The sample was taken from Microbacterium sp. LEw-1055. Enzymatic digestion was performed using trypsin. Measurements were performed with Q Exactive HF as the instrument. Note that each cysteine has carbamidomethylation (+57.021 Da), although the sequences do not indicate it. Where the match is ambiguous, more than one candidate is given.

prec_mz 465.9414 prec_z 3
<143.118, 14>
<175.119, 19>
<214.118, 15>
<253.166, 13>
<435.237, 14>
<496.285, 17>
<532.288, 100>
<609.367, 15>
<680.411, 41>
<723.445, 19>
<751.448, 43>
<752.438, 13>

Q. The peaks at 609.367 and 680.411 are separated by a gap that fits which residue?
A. Peak-to-peak difference 71.044; matches alanine (A), residue mass 71.037.

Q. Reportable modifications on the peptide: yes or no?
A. Nope.

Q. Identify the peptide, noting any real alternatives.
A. IRPEIAALPPYR
Confidence: 99%

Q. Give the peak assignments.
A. 175.119 [y1] | 253.166 [b2-NH3] | 435.237 [y3] | 496.285 [b4] | 532.288 [y4] | 609.367 [b5] | 680.411 [b6] | 751.448 [b7]

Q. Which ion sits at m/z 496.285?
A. Ion: b4. m/z: 496.285. Corresponds to the first 4 residues (IRPE), charge 1+.

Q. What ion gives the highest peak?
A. The m/z 532.288 peak is y4, meaning the last 4 residues (PPYR), charge 1+.

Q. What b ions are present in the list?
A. b4, b5, b6 and b7.

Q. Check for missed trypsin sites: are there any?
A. The peptide contains none.